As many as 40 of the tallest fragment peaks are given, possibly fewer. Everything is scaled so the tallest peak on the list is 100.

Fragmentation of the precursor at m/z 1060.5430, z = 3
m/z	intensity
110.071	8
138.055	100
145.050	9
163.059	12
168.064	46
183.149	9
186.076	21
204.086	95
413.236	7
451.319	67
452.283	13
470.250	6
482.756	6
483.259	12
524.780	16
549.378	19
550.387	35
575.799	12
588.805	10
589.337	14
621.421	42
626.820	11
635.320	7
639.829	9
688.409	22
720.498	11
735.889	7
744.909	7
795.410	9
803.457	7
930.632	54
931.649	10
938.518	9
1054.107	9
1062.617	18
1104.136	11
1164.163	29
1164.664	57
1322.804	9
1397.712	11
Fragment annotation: y(1) +K[+304.2071] = 451.32; y(2) +V = 550.39; y(3) +A = 621.42; y(4) +V = 720.50; y(6) +PL = 930.63; y(9) +YTQ = 1322.80; b(1) +[+304.2071]-F = 452.28; b(2) +H = 589.34; b(3) +V = 688.41; b(5)²⁺ +NY = 483.26; b(6)-H2O²⁺ = 524.78; b(7)-H2O²⁺ = 588.81; oxonium HexNAc fragment = 138.06; oxonium HexNAc-2H2O = 168.06; oxonium HexNAc-H2O = 186.08; oxonium HexNAc = 204.09; Y0²⁺ = 1062.62; Y1²⁺ = 1164.16; imm H = 110.07; Y1²⁺ M+1 = 1164.66
Best match: [+304.2071]-FHVN[+1054.3700]YTQPLVAVK[+304.2071] at M+1, probability 0.90
PTMs: a TMTpro tag on the N-terminus, an N-glycan of composition HexNAc2Hex4 on N4 and a TMTpro tag on K13 | Molecular formula: C128[13C]14H226N22[15N]4O54 | Theoretical neutral mass: 3177.6089 Da | Source protein: Sodium/potassium-transporting ATPase subunit beta-2 (ATP1B2, P14415) | Precursor neutral mass: 3178.607 Da (M+1 peak) | Order taken from the database: T6-Q7, P8-L9

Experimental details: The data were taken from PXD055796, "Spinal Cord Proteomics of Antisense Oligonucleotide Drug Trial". This one is from Homo sapiens. Urea lysis, LysC/trypsin digestion, HLB desalting, TMT labelling with a pooled internal standard per batch, high-pH reversed-phase offline fractionation, nano C18 180-min gradient, data-dependent HCD MS/MS on Orbitrap Astral. Conditions of this sample: run type: fraction series; material: spinal cord tissue; extract: high-pH reversed-phase peptide fraction; fraction: 23. Protease used: trypsin. Fragmentation: HCD; instrument: Orbitrap Astral.